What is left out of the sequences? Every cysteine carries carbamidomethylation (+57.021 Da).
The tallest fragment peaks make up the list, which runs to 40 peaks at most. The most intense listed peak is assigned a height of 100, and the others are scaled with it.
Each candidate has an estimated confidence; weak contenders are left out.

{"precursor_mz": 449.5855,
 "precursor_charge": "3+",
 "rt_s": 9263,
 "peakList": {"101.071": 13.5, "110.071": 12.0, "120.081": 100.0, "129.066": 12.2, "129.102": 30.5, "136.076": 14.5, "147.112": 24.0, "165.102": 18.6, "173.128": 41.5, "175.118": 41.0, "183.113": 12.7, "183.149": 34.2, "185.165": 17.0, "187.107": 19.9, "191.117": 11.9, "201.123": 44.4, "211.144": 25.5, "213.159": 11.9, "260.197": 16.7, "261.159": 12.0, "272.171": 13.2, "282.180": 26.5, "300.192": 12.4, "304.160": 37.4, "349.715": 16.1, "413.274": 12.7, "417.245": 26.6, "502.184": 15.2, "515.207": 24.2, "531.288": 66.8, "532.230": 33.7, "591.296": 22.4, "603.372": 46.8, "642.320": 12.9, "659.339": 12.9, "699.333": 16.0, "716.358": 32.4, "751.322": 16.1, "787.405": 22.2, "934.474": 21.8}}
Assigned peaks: 175.118 (y1 +R); 304.160 (y2 +E); 417.245 (y3 +I); 531.288 (y4 +N); 659.339 (y5 +Q); 716.358 (y6 +G); 787.405 (y7 +A); 934.474 (y8 +F); 201.123 (b2 +VT); 300.192 (b3 +V); 413.274 (b4 +L); 642.320 (y5-NH3); 699.333 (y6-NH3); 183.113 (b2-H2O); 282.180 (b3-H2O); 173.128 (a2); 129.066 (int AG); 185.165 (int VL-CO); 213.159 (int VL); 261.159 (int LF); 101.071 (Imm-Q); 120.081 (Imm-F)
Proposed sequence: VTVLFAGQNIER [secure]
PTMs: none | Chemical formula: C60H99N17O18 | Monoisotopic mass: 1345.7354 Da | Precursor error: -0.5 ppm | Explained intensity: 61% | Bonds covered: 10 of 11 | Taxon: Homo sapiens | Measured neutral mass: 1345.735 Da

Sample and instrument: The sample derives from Homo sapiens. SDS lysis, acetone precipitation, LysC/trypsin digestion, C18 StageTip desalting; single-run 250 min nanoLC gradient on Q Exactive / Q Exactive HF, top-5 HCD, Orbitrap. The sample: material: cell line; strain: 59M. Digestion was done with trypsin. Fragmentation was done with HCD.